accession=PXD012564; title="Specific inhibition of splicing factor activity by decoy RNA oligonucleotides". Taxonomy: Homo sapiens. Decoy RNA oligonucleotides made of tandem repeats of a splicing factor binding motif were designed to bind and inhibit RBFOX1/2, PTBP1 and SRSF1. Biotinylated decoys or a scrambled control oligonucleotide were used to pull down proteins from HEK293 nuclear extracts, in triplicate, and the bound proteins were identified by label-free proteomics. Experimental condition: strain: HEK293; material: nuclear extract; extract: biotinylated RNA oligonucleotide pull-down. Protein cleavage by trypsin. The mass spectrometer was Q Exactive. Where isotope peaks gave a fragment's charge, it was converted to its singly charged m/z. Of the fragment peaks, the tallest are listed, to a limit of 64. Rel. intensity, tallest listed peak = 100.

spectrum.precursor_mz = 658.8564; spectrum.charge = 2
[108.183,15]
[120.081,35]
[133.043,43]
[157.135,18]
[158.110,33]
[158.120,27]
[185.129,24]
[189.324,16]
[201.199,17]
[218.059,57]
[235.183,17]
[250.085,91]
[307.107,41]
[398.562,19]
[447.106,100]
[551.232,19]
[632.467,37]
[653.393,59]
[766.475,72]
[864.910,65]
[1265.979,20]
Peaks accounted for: y2 +C(+57.02)A at 250.085, y3 +G at 307.107, y5 +LM at 551.232, b6 at 653.393, b7 +I at 766.475, C(cam) immonium at 133.043
Rank 1: IVQQIAILMGC(+57.02)A (90%)
Molecular formula: C57H101N15O16S2 | Calculated mass: 1315.6992 Da | Mass error: -0.7 ppm | Bond coverage: 4 of 11 | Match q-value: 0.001 | Precursor neutral mass: 1315.698 Da | Specificity: one end was not made by the enzyme | Stretches of unproven order: I1-A6, L8-M9, C11-A12